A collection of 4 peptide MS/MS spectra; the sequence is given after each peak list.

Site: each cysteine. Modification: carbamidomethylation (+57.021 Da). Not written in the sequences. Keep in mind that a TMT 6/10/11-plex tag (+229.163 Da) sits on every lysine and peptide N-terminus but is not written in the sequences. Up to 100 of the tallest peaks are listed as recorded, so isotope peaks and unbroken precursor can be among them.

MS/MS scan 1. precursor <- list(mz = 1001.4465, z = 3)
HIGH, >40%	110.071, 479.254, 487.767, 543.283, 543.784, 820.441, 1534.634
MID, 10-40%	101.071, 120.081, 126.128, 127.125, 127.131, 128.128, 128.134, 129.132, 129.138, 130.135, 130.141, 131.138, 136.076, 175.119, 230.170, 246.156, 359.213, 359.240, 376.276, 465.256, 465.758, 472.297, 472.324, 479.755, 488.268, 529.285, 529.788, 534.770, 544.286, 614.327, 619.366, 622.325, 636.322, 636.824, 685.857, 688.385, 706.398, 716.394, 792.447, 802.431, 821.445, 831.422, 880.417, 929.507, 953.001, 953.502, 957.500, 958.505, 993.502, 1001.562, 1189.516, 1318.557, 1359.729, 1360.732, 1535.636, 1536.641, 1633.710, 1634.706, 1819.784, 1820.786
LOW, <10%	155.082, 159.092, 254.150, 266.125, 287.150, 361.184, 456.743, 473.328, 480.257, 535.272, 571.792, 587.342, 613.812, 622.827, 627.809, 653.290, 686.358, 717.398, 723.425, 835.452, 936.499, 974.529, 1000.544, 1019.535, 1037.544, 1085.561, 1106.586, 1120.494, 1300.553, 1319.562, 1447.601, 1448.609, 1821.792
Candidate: ELFSNHQWVSEES[+79.9663]CEDEDILAR [very strong]
Calculated monoisotopic mass: 3001.3004 Da
Share of listed intensity explained: 73%
Identified fragments: 101.071 is immonium Q, 110.071 is immonium H, 120.081 is immonium F, 126.128 is tag reporter, 127.125 is tag reporter, 127.131 is tag reporter, 128.128 is tag reporter, 128.134 is tag reporter, 129.132 is tag reporter, 129.138 is tag reporter, 130.135 is tag reporter, 130.141 is tag reporter, 131.138 is tag reporter, 159.092 is immonium W, 175.119 is y1, 230.170 is intact tag, 246.156 is y2, 266.125 is int(HQ), 359.213 is b1, 359.240 is y3, 472.297 is b2, 472.324 is y4, 473.328 is y4 13C, 479.254 is b6++, 479.755 is b6++ 13C, 480.257 is b6++ 13C2, 534.770 is b7-NH3++, 535.272 is b7-NH3++ 13C, 543.283 is b7++, 543.784 is b7++ 13C, 544.286 is b7++ 13C2, 619.366 is b3, 627.809 is b8-NH3++, 636.322 is b8++, 636.824 is b8++ 13C, 685.857 is b9++, 686.358 is b9++ 13C, 688.385 is b4-H2O, 706.398 is b4, 716.394 is y6, 717.398 is y6 13C, 792.447 is a5, 802.431 is b5-H2O, 820.441 is b5, 821.445 is b5 13C, 831.422 is y7, 929.507 is a6, 957.500 is b6, 958.505 is b6 13C, 1085.561 is b7, 1120.494 is y9, 1189.516 is y10-H3PO4, 1318.557 is y11-H3PO4, 1319.562 is y11-H3PO4 13C, 1447.601 is y12-H3PO4, 1448.609 is y12-H3PO4 13C, 1534.634 is y13-H3PO4, 1535.636 is y13-H3PO4 13C, 1536.641 is y13-H3PO4 13C2, 1633.710 is y14-H3PO4, 1634.706 is y14-H3PO4 13C, 1819.784 is y15-H3PO4, 1820.786 is y15-H3PO4 13C, 1821.792 is y15-H3PO4 13C2

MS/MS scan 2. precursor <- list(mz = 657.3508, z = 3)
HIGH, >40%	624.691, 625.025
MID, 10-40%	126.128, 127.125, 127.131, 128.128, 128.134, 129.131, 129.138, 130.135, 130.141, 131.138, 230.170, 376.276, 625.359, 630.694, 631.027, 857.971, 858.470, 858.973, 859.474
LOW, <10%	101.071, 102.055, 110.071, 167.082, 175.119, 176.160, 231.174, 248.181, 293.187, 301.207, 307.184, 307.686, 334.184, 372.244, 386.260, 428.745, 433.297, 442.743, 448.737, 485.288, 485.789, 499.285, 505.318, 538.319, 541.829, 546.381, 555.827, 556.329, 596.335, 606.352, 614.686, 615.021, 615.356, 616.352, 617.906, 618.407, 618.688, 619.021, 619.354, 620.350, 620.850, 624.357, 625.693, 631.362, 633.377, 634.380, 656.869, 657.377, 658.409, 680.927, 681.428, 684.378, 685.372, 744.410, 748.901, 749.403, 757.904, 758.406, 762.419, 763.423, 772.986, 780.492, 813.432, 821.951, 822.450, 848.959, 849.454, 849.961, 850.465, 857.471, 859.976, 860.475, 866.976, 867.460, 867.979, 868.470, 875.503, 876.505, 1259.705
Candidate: SAS[+79.9663]RPSSLIEQEK [very strong]
Calculated monoisotopic mass: 1969.0287 Da
Share of listed intensity explained: 66%
Identified fragments: 101.071 is immonium Q, 102.055 is immonium E, 126.128 is tag reporter, 127.125 is tag reporter, 127.131 is tag reporter, 128.128 is tag reporter, 128.134 is tag reporter, 129.131 is tag reporter, 129.138 is tag reporter, 130.135 is tag reporter, 130.141 is tag reporter, 131.138 is tag reporter, 230.170 is intact tag, 231.174 is intact tag 13C, 307.184 is b4-H3PO4++, 307.686 is b4-H3PO4++ 13C, 376.276 is y1, 442.743 is b7-H3PO4++, 499.285 is b8-H3PO4++, 505.318 is y2, 538.319 is y7++, 555.827 is b9-H3PO4++, 616.352 is y3-NH3, 620.350 is b10-H3PO4++, 620.850 is b10-H3PO4++ 13C, 624.691 is parent-H3PO4+++, 625.025 is parent-H3PO4+++ 13C, 625.359 is parent-H3PO4+++ 13C2, 625.693 is parent-H3PO4+++ 13C3, 633.377 is y3, 634.380 is y3 13C, 684.378 is b11-H3PO4++, 744.410 is y4-H2O, 748.901 is b12-H3PO4++, 749.403 is b12-H3PO4++ 13C, 762.419 is y4, 763.423 is y4 13C, 875.503 is y5, 876.505 is y5 13C, 1259.705 is y9

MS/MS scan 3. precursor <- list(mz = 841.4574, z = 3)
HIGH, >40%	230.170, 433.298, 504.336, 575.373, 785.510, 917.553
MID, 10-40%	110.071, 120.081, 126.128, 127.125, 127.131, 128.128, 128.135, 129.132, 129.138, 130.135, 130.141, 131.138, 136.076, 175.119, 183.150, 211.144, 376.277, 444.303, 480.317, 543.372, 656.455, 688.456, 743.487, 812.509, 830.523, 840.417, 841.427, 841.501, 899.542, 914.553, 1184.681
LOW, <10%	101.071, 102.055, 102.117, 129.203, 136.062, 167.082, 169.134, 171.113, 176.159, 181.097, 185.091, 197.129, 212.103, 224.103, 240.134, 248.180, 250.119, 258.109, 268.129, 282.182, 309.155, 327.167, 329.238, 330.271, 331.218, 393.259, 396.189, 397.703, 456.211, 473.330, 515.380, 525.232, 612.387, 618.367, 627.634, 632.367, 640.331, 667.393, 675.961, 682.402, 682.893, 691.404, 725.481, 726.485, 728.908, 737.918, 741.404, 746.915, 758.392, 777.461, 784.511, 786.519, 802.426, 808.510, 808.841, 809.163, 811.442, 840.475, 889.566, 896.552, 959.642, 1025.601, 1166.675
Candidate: TLVLSSSPTS[+79.9663]PTQEPLAAGK [strong] / TLVLSSSPT[+79.9663]SPTQEPLAAGK [very weak]
Calculated monoisotopic mass: 2521.3446 Da
Share of listed intensity explained: 71%
Identified fragments (best match): 101.071 is immonium Q, 102.055 is immonium E, 126.128 is tag reporter, 127.125 is tag reporter, 127.131 is tag reporter, 128.128 is tag reporter, 128.135 is tag reporter, 129.132 is tag reporter, 129.138 is tag reporter, 130.135 is tag reporter, 130.141 is tag reporter, 131.138 is tag reporter, 167.082 is int(SP-H2O), 183.150 is int(PL-CO), 185.091 is int(SP), 211.144 is int(PL), 230.170 is intact tag, 258.109 is int(QE), 282.182 is int(PLA), 309.155 is int(PTQ-H2O), 327.167 is int(PTQ), 331.218 is b1, 376.277 is y1, 393.259 is y6++, 433.298 is y2, 444.303 is b2, 456.211 is int(PTQE), 504.336 is y3, 515.380 is a3, 543.372 is b3, 575.373 is y4, 656.455 is b4, 688.456 is y5, 725.481 is b5-H2O, 743.487 is b5, 785.510 is y6, 786.519 is y6 13C, 812.509 is b6-H2O, 830.523 is b6, 899.542 is b7-H2O, 914.553 is y7, 917.553 is b7, 1184.681 is b10-H3PO4

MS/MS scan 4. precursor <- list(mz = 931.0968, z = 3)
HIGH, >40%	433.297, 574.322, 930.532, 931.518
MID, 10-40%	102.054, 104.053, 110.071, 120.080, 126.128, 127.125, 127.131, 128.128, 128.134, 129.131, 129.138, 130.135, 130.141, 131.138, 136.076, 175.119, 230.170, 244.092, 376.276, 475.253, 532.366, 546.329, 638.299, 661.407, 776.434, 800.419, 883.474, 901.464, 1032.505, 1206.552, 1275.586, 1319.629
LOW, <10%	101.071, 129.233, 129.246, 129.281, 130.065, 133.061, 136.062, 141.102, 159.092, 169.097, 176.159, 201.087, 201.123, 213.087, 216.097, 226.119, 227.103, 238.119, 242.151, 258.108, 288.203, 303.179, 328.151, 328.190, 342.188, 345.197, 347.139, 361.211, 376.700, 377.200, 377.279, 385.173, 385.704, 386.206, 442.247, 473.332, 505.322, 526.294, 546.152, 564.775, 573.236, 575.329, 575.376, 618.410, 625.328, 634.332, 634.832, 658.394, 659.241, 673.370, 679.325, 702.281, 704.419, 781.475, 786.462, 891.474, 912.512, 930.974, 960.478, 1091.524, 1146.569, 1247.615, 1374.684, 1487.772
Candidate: MNVPETMNEVLDMS[+79.9663]DDEVGK [very strong]
Calculated monoisotopic mass: 2790.2569 Da
Share of listed intensity explained: 57%
Identified fragments: 102.054 is immonium E, 104.053 is immonium M, 126.128 is tag reporter, 127.125 is tag reporter, 127.131 is tag reporter, 128.128 is tag reporter, 128.134 is tag reporter, 129.131 is tag reporter, 129.138 is tag reporter, 130.135 is tag reporter, 130.141 is tag reporter, 131.138 is tag reporter, 216.097 is int(NE-CO), 227.103 is int(PE), 230.170 is intact tag, 244.092 is int(NE), 328.151 is int(PET), 347.139 is int(TMN), 361.211 is b1, 376.276 is y1, 377.279 is y1 13C, 433.297 is y2, 475.253 is b2, 532.366 is y3, 546.329 is a3, 573.236 is int(PETMN), 574.322 is b3, 575.329 is b3 13C, 661.407 is y4, 702.281 is int(PETMNE), 776.434 is y5, 800.419 is b5, 901.464 is b6, 960.478 is y7-H3PO4, 1032.505 is b7, 1091.524 is y8-H3PO4, 1206.552 is y9-H3PO4, 1275.586 is b9, 1319.629 is y10-H3PO4

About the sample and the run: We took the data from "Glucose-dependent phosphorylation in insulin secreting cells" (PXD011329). organism=Rattus norvegicus. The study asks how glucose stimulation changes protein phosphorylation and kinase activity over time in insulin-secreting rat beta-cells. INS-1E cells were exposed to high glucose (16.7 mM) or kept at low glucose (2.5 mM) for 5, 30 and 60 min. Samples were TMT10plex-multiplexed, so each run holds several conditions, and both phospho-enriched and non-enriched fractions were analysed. The digest was prepared with trypsin. Instrument for these spectra: LTQ Orbitrap Elite.